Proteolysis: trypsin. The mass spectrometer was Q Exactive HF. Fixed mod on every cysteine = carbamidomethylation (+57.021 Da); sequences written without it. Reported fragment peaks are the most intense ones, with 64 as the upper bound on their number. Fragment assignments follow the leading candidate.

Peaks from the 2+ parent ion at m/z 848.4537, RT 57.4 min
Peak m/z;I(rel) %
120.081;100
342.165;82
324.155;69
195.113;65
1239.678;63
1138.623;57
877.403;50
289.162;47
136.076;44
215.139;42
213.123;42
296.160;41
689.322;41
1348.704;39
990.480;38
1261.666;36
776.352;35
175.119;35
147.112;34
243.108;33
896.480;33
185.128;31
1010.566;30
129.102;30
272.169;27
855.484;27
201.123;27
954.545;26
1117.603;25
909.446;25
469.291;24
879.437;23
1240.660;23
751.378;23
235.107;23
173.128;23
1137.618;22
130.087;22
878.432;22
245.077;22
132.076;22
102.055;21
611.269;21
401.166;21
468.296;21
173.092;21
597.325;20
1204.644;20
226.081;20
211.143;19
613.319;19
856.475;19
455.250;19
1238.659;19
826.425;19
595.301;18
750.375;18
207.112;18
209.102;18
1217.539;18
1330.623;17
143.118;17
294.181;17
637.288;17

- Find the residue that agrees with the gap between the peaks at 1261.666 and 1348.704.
  Subtraction gives 87.038, which matches the residue mass of serine (S) (87.032).

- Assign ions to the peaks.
  175.119 = y(1) +R; 272.169 = y(2) +P; 855.484 = y(7); 954.545 = y(8) +V; 1117.603 = y(9) +Y; 1204.644 = y(10) +S; 1261.666 = y(11) +G; 1348.704 = y(12) +S; 235.107 = b(2) +FS; 207.112 = a(2); 120.081 = Imm-F; 136.076 = Imm-Y

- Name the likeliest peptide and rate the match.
  1. FSISGSYVLDQ(deam)ILPR (very likely)

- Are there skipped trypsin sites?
  No missed sites.

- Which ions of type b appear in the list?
  b2.

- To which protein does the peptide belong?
  Kallistatin (SERPINA4, P29622), residues 321 to 335.

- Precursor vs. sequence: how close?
  We calculate m/z 848.4512, so the error is +2.9 ppm.